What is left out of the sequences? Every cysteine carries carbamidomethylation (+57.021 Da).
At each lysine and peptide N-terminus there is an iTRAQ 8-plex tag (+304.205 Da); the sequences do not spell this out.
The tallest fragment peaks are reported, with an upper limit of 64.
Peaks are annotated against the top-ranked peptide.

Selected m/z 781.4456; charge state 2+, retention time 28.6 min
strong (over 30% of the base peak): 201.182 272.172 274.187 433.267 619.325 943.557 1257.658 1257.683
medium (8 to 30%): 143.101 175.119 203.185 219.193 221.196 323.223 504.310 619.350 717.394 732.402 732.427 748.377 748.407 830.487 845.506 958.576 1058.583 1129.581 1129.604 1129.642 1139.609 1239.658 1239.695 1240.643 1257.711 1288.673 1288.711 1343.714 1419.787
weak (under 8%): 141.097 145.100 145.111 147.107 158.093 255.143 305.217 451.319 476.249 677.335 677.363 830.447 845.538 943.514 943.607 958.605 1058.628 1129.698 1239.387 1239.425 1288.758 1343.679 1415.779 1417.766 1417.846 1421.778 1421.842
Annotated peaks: 175.119 -> y1 +R | 274.187 -> y2 +V | 476.249 -> y4 +SD | 717.394 -> y6 +LQ | 830.487 -> y7 +L | 943.557 -> y8 +I | 1058.583 -> y9 +D | 1129.604 -> y10 +A | 433.267 -> b1 +Q | 504.310 -> b2 +A | 619.325 -> b3 +D | 732.427 -> b4 +I | 845.506 -> b5 +L | 958.576 -> b6 +L | 1288.711 -> b9 +QSD | 158.093 -> y1-NH3
Match: QADILLQSDVR
Est. probability: 0.99
Lower-ranked matches: nothing close
Mods: only the fixed ones
Formula: C60[13C]7H116N19[15N]O22
Theoretical neutral mass: 1560.8778 Da
Explained intensity: 41%
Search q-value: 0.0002
Taxon: Felis catus
Observed mass: 1560.877 Da

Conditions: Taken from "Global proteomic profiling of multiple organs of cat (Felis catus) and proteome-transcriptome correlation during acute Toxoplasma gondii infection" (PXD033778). The sample analysed here came from Felis catus. Sample details: time: 7 days post-infection. Enzyme used for proteolysis: trypsin. For these measurements the instrument was TripleTOF 5600.